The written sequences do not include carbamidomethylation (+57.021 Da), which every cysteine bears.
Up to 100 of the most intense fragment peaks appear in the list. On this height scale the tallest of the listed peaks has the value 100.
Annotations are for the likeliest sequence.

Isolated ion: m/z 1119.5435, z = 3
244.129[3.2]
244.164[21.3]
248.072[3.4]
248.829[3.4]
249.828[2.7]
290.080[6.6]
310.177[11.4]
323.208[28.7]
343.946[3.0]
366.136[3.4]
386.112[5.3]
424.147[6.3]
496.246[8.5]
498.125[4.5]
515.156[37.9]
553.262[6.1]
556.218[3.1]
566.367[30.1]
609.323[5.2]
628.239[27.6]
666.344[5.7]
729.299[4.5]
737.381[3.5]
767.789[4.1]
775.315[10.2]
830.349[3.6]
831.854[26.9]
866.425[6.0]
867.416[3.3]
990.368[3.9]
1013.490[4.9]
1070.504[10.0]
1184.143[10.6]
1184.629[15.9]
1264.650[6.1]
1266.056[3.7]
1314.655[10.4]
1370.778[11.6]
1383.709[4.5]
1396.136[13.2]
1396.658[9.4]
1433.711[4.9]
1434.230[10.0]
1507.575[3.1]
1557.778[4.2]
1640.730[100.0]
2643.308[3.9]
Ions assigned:
y5: 566.367
int. PPK: 323.208
y2: 244.164
b25(2+): 1396.136
y13: 1370.778
y22(2+): 1184.143
y24(2+): 1314.655
y26(2+): 1433.711
b6: 729.299
b8: 990.368
b23(2+): 1266.056
b7: 830.349
b2: 248.072
Match: SCDKTHTCPPCPAPELLGGPSVFLFPPKPK plus a sodium ion in place of a proton (+21.982 Da), site not determined
Probability: 40%
Also possible: none
Precursor neutral mass: 3355.609 Da

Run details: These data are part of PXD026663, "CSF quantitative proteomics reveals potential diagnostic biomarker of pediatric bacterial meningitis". Sample from Homo sapiens. Conditions of this sample: material: cerebrospinal fluid. Peptides were produced with trypsin as the protease. Acquisition instrument: Q Exactive. Fragments with a clear isotope pattern were recalculated as singly charged ions.